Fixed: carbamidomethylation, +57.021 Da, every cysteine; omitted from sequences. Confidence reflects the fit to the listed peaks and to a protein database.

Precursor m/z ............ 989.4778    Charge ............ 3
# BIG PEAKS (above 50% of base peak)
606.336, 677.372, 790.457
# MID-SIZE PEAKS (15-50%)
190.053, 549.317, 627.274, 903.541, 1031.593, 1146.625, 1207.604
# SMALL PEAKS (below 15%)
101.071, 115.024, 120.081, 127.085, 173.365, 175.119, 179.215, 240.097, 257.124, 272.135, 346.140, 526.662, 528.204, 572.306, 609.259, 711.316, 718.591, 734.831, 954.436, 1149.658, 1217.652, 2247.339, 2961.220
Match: GGTDGGTVTENTQQQQFADGALLAGFLNR (high, 90%)
PTMs: none | Mass error: -1.7 ppm | Cleavages seen: 9 of 28 | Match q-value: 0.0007 | Protein match: Uncharacterized protein (Tb10.389.1070, Q388Y4) | Residues: 471-499 | Organism: Trypanosoma brucei | Observed mass: 2965.412 Da | Order taken from the database: G1-F17, G20-A21, F26-N28
Peak assignments: y1+ = 175.119, y4+ = 549.317, y5+ = 606.336, y6+ = 677.372, y7+ = 790.457, y8+ = 903.541, y10+ = 1031.593, y11+ = 1146.625, y12+ = 1217.652, y2-NH3+ = 272.135, b7-H2O+ = 528.204, b8-H2O+ = 627.274, int(QQ) = 257.124, immonium Q = 101.071, immonium F = 120.081

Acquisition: Derived from Trypanosoma brucei. The sample: material: cells; time: bloodstream form. Proteins were subjected to digestion with trypsin. Acquisition was done on Q Exactive. Charge deconvolution was applied to those fragments whose charge was readable.